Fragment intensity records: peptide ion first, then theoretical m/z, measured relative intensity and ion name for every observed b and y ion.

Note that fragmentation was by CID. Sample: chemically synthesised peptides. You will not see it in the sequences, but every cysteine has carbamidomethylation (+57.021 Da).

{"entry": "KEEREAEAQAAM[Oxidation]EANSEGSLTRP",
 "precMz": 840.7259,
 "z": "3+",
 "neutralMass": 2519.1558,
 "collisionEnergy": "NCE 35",
 "mzs": [258.145,272.148,272.172,287.171,372.188,373.219,380.203,387.187,436.709,472.228,480.741,486.303,516.259,536.257,543.289,571.775,573.336,607.294,630.357,654.298,672.331,680.812,689.817,725.336,743.368,745.333,759.400,780.852,789.365,846.432,872.411,881.389,889.405,924.923,943.448,945.910,960.474,974.421,989.445,1031.512,1067.495,1071.506,1074.479,1125.003,1142.544,1160.554,1196.538,1203.053,1213.581,1307.590,1360.616,1378.627,1449.664,1489.659,1560.696,1577.722,1648.760],
 "intensities": [5,10,10,2,3,14,1,4,8,12,5,34,8,34,13,28,22,55,97,15,25,33,15,27,27,83,48,100,10,39,33,27,6,4,58,70,87,18,2,68,9,37,56,64,39,46,29,13,20,28,5,18,13,4,1,1,2],
 "ion": ["b2","b4++","y2","y5++","b6++","y3","y7++","b3","b7++","b8++","y9++","y4","y10++","b9++","b4","b10++","y5","b11++","y6","y12++","b5","b12++","y13++","y14++","b6","b13++","y7","b14++","y15++","y8","b7","b16++","y17++","y18++","b8","b17++","y9","b18++","y19++","y10","y20++","b9","b20++","b21++","b10","y11","y22++","b22++","b11","y12","b12","y13","y14","b13","b14","y15","y16"]}

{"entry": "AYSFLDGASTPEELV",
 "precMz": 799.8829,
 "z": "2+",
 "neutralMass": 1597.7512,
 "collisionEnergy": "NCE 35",
 "mzs": [231.170,322.140,360.213,469.208,489.255,582.292,586.308,687.356,697.319,754.341,774.388,825.378,845.425,902.447,912.410,1013.457,1017.474,1110.510,1130.558,1239.553,1277.626,1364.658,1368.595,1481.679],
 "intensities": [2,3,3,10,2,12,100,61,20,12,56,58,7,19,60,48,20,1,8,5,3,1,28,3],
 "ion": ["y2","b3","y3","b4","y4","b5","y5","y6","b6","b7","y7","b8","y8","y9","b9","b10","y10","b11","y11","b12","y12","y13","b13","b14"]}

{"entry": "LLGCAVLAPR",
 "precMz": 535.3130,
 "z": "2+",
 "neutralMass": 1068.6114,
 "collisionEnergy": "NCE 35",
 "mzs": [175.119,227.175,272.172,278.184,284.197,343.209,393.718,422.229,444.228,456.293,478.771,515.265,555.361,614.333,626.398,727.417,786.429,798.454,843.451,895.507,956.535],
 "intensities": [15,18,49,1,3,66,9,9,100,64,12,17,34,40,31,41,14,36,95,3,2],
 "ion": ["y1","b2","y2","y5++","b3","y3","y7++","y8++","b4","y4","y9++","b5","y5","b6","y6","b7","y7","b8","y8","b9","y9"]}

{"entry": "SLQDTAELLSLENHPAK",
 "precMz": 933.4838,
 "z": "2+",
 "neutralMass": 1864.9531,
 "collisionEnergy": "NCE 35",
 "mzs": [315.203,329.182,444.209,452.262,545.257,561.319,566.305,616.294,625.841,661.359,695.347,711.883,745.336,769.396,776.386,808.431,824.912,833.426,858.420,860.431,889.968,895.463,971.504,1008.547,1058.536,1121.631,1171.620,1250.674,1300.663,1321.711,1414.706,1422.759,1537.786,1551.765,1665.844,1719.855],
 "intensities": [10,1,3,5,5,1,11,5,2,1,23,11,9,7,3,25,13,16,15,5,4,100,13,56,6,37,3,37,4,22,2,9,10,32,2,4],
 "ion": ["y3","b3","b4","y4","b5","y10++","y5","b6","y11++","y12++","y6","y13++","b7","y14++","b14++","y7","b15++","y15++","b8","b16++","y16++","y8","b9","y9","b10","y10","b11","y11","b12","y12","b13","y13","y14","b14","y15","b16"]}

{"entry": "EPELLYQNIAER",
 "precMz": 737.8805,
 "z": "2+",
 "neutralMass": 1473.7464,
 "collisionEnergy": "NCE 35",
 "mzs": [227.103,304.162,356.145,375.199,447.227,469.229,488.283,503.769,560.311,582.313,602.326,624.833,673.359,730.384,745.377,873.435,893.448,987.478,1006.532,1100.562,1119.616,1171.599,1248.658,1300.642,1345.711],
 "intensities": [1,5,1,15,1,1,5,1,4,5,24,3,1,24,2,2,100,1,27,2,4,1,1,1,1],
 "ion": ["b2","y2","b3","y3","y7++","b4","y4","y8++","y9++","b5","y5","y10++","y11++","y6","b6","b7","y7","b8","y8","b9","y9","b10","y10","b11","y11"]}

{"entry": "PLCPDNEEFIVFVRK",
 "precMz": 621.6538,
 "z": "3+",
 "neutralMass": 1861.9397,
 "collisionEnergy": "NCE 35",
 "mzs": [211.144,275.179,303.214,324.713,371.175,381.255,402.282,454.789,468.228,519.311,549.351,583.254,640.854,648.419,697.297,698.367,746.893,761.503,826.909,858.924,883.451,908.572,955.383,1037.614,1102.451,1166.657,1215.535,1280.700,1314.604,1395.727,1461.672,1492.779,1560.740],
 "intensities": [5,1,1,2,15,1,3,4,1,2,15,2,6,17,1,5,88,6,100,4,11,4,8,1,5,1,2,1,1,1,1,1,1],
 "ion": ["b2","y4++","y2","y5++","b3","y6++","y3","y7++","b4","y8++","y4","b5","y10++","y5","b6","y11++","y12++","y6","y13++","b14++","y14++","y7","b8","y8","b9","y9","b10","y10","b11","y11","b12","y12","b13"]}

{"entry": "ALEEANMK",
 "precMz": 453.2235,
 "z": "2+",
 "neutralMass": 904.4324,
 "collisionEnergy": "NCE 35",
 "mzs": [147.113,185.128,232.120,278.153,314.171,361.163,392.196,417.705,443.214,463.233,514.251,592.276,628.294,721.319,759.334,834.403],
 "intensities": [1,26,1,3,5,9,5,7,8,7,2,22,1,100,2,1],
 "ion": ["y1","b2","y4++","y2","b3","y6++","y3","y7++","b4","y4","b5","y5","b6","y6","b7","y7"]}

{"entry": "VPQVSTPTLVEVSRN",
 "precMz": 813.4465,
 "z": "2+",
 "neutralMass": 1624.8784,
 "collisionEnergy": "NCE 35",
 "mzs": [289.162,325.187,376.194,424.255,459.256,475.262,507.783,511.287,558.306,601.822,604.305,612.335,651.357,703.373,709.388,747.420,763.912,816.457,917.505,923.520,1014.558,1022.588,1115.605,1151.631,1202.638,1250.699,1301.706,1337.731,1429.765,1493.832,1526.817],
 "intensities": [1,16,5,15,1,8,2,5,1,1,27,7,1,12,1,12,56,1,3,4,100,16,30,4,64,4,23,1,11,1,1],
 "ion": ["y2","b3","y3","b4","y8++","y4","y9++","b5","y10++","y11++","y5","b6","y12++","y6","b7","b14++","y14++","y7","y8","b9","y9","b10","y10","b11","y11","b12","y12","b13","y13","b14","y14"]}

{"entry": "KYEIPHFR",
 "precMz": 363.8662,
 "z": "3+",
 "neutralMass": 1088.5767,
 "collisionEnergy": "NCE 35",
 "mzs": [175.119,211.108,230.127,267.650,278.653,292.166,316.176,322.187,335.195,384.706,399.716,421.208,458.240,459.246,481.248,534.292,556.299,631.345,669.383,768.404,798.426],
 "intensities": [3,1,8,1,37,2,1,31,34,6,17,6,2,25,100,8,75,2,15,1,1],
 "ion": ["y1","b3++","y3++","b4++","y4++","b2","b5++","y2","y5++","b6++","y6++","b3","b7++","y3","y7++","b4","y4","b5","y5","b6","y6"]}

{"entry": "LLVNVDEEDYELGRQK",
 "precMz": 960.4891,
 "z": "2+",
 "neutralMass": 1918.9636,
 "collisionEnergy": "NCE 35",
 "mzs": [275.171,326.244,431.272,440.287,488.294,539.355,569.280,601.378,633.802,654.382,691.315,730.421,740.849,783.425,797.871,847.405,887.436,893.484,903.947,912.467,1008.511,1027.494,1137.553,1190.558,1266.596,1319.600,1381.623,1432.684,1480.691,1489.706,1594.734,1645.807,1693.803,1773.865],
 "intensities": [1,4,4,9,26,12,3,34,7,13,4,21,10,11,32,92,10,100,9,10,28,29,31,5,54,9,63,6,14,2,17,10,6,3],
 "ion": ["y2","b3","y3","b4","y4","b5","y9++","y5","y10++","b6","y11++","y6","y12++","b7","y13++","y14++","b15++","y7","y15++","b8","y8","b9","y9","b10","y10","b11","y11","b12","y12","b13","y13","b14","y14","b15"]}

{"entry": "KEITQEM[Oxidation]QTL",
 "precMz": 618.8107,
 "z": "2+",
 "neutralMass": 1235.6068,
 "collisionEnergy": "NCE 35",
 "mzs": [233.150,258.145,361.208,371.229,438.710,472.277,502.740,508.244,553.263,600.335,637.286,729.378,765.345,866.392,876.413,979.477,1004.472,1105.519,1108.519],
 "intensities": [11,5,6,43,1,17,6,14,100,39,10,18,12,49,16,5,25,2,1],
 "ion": ["y2","b2","y3","b3","b7++","b4","b8++","y4","b9++","b5","y5","b6","y6","y7","b7","y8","b8","b9","y9"]}

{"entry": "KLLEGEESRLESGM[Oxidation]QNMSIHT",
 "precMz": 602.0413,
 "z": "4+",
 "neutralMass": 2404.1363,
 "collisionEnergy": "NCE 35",
 "mzs": [178.139,229.124,242.186,257.124,271.171,294.644,348.189,351.666,355.270,370.208,400.213,415.695,428.898,443.729,457.241,476.916,484.313,489.213,507.238,521.780,525.928,536.249,541.334,561.239,568.614,578.322,579.263,588.281,606.628,622.277,625.761,641.284,642.843,650.308,670.377,679.319,682.303,684.298,686.359,702.324,714.870,721.993,759.688,760.353,762.700,788.388,799.420,803.869,830.383,852.417,868.391,886.452,909.439,961.423,977.418,1018.475,1025.944,1034.439,1042.553,1082.486,1121.471,1143.546,1155.637,1250.514,1284.679,1428.733],
 "intensities": [1,2,4,6,1,3,1,4,4,10,3,11,6,6,55,10,8,11,9,15,60,9,9,9,19,30,32,68,17,4,16,6,49,100,7,9,10,5,25,29,95,4,10,10,20,85,8,5,17,27,3,3,33,6,2,2,2,5,2,1,1,1,1,1,1,1],
 "ion": ["b3++","y4++","b2","y2","b5++","y5++","b9+++","y6++","b3","y3","b7++","y7++","b11+++","b8++","y4","b13+++","b4","y8++","y13+++","b9++","b14+++","y14+++","b5","y10++","b15+++","b10++","y15+++","y5","b16+++","y16+++","y11++","y17+++","b11++","b17+++","b6","b18+++","y12++","y18+++","b12++","y6","b13++","y19+++","y20+++","y13++","b20+++","b14++","b7","y14++","y7","b15++","y15++","b8","b16++","y17++","y8","b18++","y18++","y9","b9","y19++","y10","b20++","b10","y11","b11","b13"]}

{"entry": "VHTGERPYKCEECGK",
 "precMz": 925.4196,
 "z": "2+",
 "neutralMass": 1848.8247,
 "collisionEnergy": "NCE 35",
 "mzs": [338.182,364.165,395.204,470.735,493.208,524.246,585.750,622.250,663.800,680.347,728.321,777.400,782.281,807.356,823.856,852.367,875.885,910.376,940.464,1068.558,1170.492,1228.589,1326.593,1357.632,1455.635,1486.674,1512.657,1613.705,1646.705],
 "intensities": [7,44,2,2,20,26,10,28,22,68,4,2,75,49,39,84,57,46,30,100,59,17,56,55,3,76,24,35,2],
 "ion": ["b3","y3","b4","b8++","y4","b5","y9++","y5","y10++","b6","y11++","b7","y6","y13++","b13++","b14++","y14++","y7","b8","b9","y9","b10","y10","b11","y11","b12","y12","y13","b13"]}